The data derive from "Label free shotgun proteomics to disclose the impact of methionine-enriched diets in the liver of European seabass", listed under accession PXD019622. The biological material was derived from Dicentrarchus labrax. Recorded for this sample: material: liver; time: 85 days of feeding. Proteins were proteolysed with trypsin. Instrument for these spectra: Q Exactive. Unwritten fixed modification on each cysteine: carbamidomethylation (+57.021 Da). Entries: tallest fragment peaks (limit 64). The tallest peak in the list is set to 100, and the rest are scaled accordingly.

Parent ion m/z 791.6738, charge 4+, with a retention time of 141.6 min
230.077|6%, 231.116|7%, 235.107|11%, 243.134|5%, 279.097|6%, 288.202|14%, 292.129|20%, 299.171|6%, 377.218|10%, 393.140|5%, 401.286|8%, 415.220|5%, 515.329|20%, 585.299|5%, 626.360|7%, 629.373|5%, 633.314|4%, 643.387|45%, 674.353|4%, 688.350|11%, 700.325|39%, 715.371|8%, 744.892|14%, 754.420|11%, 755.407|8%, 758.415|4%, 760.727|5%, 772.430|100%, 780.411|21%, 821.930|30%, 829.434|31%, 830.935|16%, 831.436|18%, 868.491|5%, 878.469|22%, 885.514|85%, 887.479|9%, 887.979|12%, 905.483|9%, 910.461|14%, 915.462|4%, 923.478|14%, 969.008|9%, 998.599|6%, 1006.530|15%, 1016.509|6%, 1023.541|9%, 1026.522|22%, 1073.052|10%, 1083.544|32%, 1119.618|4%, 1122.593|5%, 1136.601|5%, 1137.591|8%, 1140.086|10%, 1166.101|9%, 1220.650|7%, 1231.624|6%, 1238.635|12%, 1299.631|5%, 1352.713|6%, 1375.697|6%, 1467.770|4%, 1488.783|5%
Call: AELRDDPIINTHLATLYDNLLEQNLIR
Match confidence: 0.99
Modified residues: none | Molecular formula: C139H227N39O45 | Theoretical neutral mass: 3162.6673 Da | Precursor error: -0.4 ppm | Matched intensity: 74% | Bond coverage: 20 of 26 | Order taken from the database: A1-D5, P7-I8, I26-R27
What each peak is:
| m/z | ion |
|---|---|
| 288.202 | y2 |
| 401.286 | y3 |
| 515.329 | y4 |
| 643.387 | y5 |
| 772.430 | y6 |
| 885.514 | y7 |
| 998.599 | y8 |
| 585.299 | b5 |
| 700.325 | b6 |
| 910.461 | b8 |
| 1023.541 | b9 |
| 1137.591 | b10 |
| 1238.635 | b11 |
| 1375.697 | b12 |
| 688.350 | b12^2+ |
| 1488.783 | b13 |
| 744.892 | b13^2+ |
| 780.411 | b14^2+ |
| 830.935 | b15^2+ |
| 887.479 | b16^2+ |
| 969.008 | b17^2+ |
| 1026.522 | b18^2+ |
| 1083.544 | b19^2+ |
| 1140.086 | b20^2+ |
| 626.360 | y5-NH3 |
| 754.420 | y6-H2O |
| 755.407 | y6-NH3 |
| 868.491 | y7-NH3 |
| 821.930 | b15-H2O^2+ |
| 878.469 | b16-H2O^2+ |
| 230.077 | int. DN |
| 243.134 | int. EL |
| 279.097 | int. YD |
| 393.140 | int. YDN |
| 831.436 | b15^2+ iso1 |
| 887.979 | b16^2+ iso1 |
Looks chimeric with: YAGLQGLMSVLADIRPNNDLGHPVCANLR (4+, m/z 791.91): b2 235.107, b3 292.129, y5 633.314, y7 829.434, y10 1136.601